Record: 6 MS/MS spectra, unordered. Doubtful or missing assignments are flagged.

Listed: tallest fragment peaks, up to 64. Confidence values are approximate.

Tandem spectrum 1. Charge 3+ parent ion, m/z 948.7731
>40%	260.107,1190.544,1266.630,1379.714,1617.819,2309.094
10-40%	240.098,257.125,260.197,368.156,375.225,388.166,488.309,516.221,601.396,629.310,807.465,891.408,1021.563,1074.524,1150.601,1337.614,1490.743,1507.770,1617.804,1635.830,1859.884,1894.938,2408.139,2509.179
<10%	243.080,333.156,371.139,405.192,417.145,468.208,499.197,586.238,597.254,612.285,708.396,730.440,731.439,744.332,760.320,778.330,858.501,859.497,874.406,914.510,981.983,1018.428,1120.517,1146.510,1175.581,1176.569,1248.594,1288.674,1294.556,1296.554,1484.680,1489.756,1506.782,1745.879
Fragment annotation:
375.225,y3
488.309,y4
708.396,y6
807.465,y7
981.983,y18++
2309.094,y20
2408.139,y21
2509.179,y22
1018.428,b18++
417.145,b4-H2O
516.221,b5-H2O
What it could be:
1. DSMTVC(cam)WTRPESDGGNEIVGYIVEK at M+2 (prob. 90%)
Mods: carbamidomethylation on C6 | Formula: C121H188N32O43S2 | Cleavages seen: 8 of 24 | Taxon: Danio rerio | Order not shown by the fragments: D1-M3, C6-W7, T8-I18, G20-Y21, V23-K25

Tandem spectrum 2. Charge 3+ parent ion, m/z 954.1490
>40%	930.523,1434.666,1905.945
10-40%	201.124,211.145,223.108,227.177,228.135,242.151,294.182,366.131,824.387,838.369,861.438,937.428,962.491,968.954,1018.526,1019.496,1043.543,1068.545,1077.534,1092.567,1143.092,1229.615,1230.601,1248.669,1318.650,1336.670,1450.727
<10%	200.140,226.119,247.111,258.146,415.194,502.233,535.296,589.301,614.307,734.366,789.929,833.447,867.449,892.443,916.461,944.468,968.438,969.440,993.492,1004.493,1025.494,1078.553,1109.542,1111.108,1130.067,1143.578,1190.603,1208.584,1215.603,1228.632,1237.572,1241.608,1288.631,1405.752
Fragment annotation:
535.296,y4
930.523,y8
789.929,y13++
962.491,y16++
1092.567,y18++
1143.092,y19++
366.131,b3
824.387,b7
892.443,b15++
1336.670,y11-NH3
1905.945,y16-H2O
223.108,a2
211.145,internal PL
242.151,internal QI
What it could be:
1. SYDPLTFIQ(deam)TDKPIYM(ox)PGQIVNFR (prob. 80%)

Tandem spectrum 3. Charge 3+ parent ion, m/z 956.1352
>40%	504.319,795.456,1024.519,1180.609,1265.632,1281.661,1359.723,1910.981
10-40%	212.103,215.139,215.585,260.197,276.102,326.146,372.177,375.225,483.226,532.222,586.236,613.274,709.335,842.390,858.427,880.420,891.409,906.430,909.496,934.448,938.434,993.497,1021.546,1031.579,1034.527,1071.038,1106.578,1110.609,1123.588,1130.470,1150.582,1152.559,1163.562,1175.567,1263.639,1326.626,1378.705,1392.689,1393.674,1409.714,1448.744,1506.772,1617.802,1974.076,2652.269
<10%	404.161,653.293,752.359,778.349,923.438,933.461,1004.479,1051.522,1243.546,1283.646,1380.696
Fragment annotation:
260.197,y2
504.319,y4
795.456,y7
909.496,y8
1024.519,y9
1123.588,y10
1180.609,y11
1281.661,y12
1409.714,y13
1163.562,y20++
2652.269,y23
1326.626,y23++
215.139,b2
1106.578,y10-NH3
1263.639,y12-H2O
1392.689,y13-NH3
709.335,b6-H2O
What it could be:
1. LTPNN(deam)WTLDQC(cam)IQTGVDNPGHPFIK (prob. 25%)
2. LTPN(deam)NWTLDQC(cam)IQTGVDNPGHPFIK (prob. 25%)
3. LTPNNWTLDQ(deam)C(cam)IQTGVDNPGHPFIK (prob. 20%)
4. LTPNNWTLDQC(cam)IQTGVDNPGHPFIK at M+1 (prob. 15%)
Taxon: Danio rerio

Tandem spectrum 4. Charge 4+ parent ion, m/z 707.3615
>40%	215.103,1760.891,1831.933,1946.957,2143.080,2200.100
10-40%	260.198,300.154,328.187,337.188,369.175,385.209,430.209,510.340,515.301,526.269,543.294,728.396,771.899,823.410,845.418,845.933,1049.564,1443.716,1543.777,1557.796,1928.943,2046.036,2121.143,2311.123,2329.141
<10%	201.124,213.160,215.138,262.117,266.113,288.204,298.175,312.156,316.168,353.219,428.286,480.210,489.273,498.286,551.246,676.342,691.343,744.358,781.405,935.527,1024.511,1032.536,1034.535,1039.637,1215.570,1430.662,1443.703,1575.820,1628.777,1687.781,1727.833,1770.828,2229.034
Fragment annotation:
260.198,y2
510.340,y4
1443.716,y11
771.899,y12++
1760.891,y14
1831.933,y15
1946.957,y16
2046.036,y17
2143.080,y18
2200.100,y19
2329.141,y20
215.103,b2
328.187,b3
385.209,b4
781.405,b8
1928.943,y16-H2O
2311.123,y20-H2O
213.160,internal VL
300.154,internal GIE
312.156,internal PVD
369.175,internal GPVD
What it could be:
1. DVLGIEGPVDAAFVC(cam)EDH(cam)HVVHIIK (prob. 25%)
2. DVLGIEGPVDAAFVC(cam)EDHH(cam)VVHIIK (prob. 25%)
3. DVLGIEGPVDAAFVC(cam)ED(cam)HHVVHIIK (prob. 10%)
4. DVLGIEGPVDAAFVC(cam)E(cam)DHHVVHIIK (prob. 10%)

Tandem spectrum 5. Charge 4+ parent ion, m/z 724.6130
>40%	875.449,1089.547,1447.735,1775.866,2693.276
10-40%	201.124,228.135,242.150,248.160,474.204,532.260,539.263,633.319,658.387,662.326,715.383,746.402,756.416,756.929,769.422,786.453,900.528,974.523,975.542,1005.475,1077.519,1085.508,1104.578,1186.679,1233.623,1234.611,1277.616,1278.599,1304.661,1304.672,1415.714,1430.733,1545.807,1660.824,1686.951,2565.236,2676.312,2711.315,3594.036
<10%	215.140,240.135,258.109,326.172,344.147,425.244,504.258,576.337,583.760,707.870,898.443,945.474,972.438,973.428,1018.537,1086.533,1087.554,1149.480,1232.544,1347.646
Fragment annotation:
248.160,y2
576.337,y5
975.542,y8
1104.578,y9
1233.623,y10
1304.672,y11
1545.807,y13
1660.824,y14
1775.866,y15
2711.315,y23
504.258,b9++
658.387,y6-NH3
1087.554,y9-NH3
1415.714,y12-NH3
707.870,y12-H2O++
2565.236,y22-H2O
2693.276,y23-H2O
1347.646,y23-NH3++
344.147,internal LDD
What it could be:
1. ALQEAHQQTLDDLQAEEDK(cam)VNTLTK (prob. 30%)
2. ALQEAHQQTLDDLQAEED(cam)KVNTLTK (prob. 5%)

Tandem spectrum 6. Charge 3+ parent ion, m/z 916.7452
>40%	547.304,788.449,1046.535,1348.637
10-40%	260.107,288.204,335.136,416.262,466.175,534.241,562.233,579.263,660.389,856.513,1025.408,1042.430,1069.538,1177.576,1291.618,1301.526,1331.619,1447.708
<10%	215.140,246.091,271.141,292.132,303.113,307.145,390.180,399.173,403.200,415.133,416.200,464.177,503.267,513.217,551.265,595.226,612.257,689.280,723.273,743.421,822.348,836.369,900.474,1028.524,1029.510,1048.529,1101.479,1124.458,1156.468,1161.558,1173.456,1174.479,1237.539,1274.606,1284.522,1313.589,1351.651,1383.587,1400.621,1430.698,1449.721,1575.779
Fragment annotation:
288.204,y2
416.262,y3
547.304,y4
660.389,y5
788.449,y6
1046.535,y8
1177.576,y9
1291.618,y10
1348.637,y11
1447.708,y12
1575.779,y13
335.136,b3
466.175,b4
579.263,b5
1042.430,b9
1301.526,b11
900.474,y7-NH3
1028.524,y8-H2O
1029.510,y8-NH3
1331.619,y11-NH3
562.233,b5-NH3
1025.408,b9-NH3
1284.522,b11-NH3
1383.587,b12-NH3
307.145,a3
551.265,a5
246.091,internal NM
260.107,internal QM
271.141,internal VGN
292.132,internal YQ
303.113,internal GNM
416.200,internal GNML
464.177,internal N(deam)GYQ
What it could be:
1. YGNMLN(deam)GYQMQVGNMEEQLMQLR (prob. 90%)
Mods: deamidation on N6 | Formula: C115H182N32O38S4 | Cleavages seen: 15 of 22 | Taxon: Danio rerio | Order not shown by the fragments: Y1-N3, N6-Q9, L22-R23

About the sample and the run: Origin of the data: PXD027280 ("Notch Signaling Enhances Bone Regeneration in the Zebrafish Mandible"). Species: Danio rerio. The protease here was trypsin. Acquired on Q Exactive HF. Note that fragments of known charge are reported as if singly charged.